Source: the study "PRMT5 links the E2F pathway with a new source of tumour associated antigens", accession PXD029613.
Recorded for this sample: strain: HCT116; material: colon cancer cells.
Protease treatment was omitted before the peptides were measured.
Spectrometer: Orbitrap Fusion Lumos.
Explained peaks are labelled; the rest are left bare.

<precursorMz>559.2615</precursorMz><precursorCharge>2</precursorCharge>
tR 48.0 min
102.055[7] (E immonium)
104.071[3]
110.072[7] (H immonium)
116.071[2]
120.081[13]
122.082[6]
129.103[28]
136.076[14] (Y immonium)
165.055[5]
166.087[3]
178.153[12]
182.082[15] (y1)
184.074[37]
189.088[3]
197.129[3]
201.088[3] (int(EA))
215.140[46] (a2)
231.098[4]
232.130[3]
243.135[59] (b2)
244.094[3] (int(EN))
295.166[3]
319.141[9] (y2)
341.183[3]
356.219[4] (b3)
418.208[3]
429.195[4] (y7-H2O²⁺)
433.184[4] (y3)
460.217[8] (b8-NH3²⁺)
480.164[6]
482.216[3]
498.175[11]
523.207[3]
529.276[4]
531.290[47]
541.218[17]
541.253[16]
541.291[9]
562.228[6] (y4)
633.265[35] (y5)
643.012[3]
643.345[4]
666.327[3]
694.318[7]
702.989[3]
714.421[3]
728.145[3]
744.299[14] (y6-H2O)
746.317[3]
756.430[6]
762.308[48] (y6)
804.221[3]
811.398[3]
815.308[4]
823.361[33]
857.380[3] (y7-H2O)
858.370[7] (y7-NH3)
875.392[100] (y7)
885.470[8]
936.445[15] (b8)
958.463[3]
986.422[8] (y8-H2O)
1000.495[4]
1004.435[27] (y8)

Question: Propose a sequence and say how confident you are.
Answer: LEIEAENHY, probability 0.99

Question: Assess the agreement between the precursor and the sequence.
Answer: The m/z should be 559.2617 in theory, so the error is -0.3 ppm.

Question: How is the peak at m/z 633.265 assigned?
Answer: The peak at m/z 633.265 is y5: the last 5 residues (AENHY), charge 1+.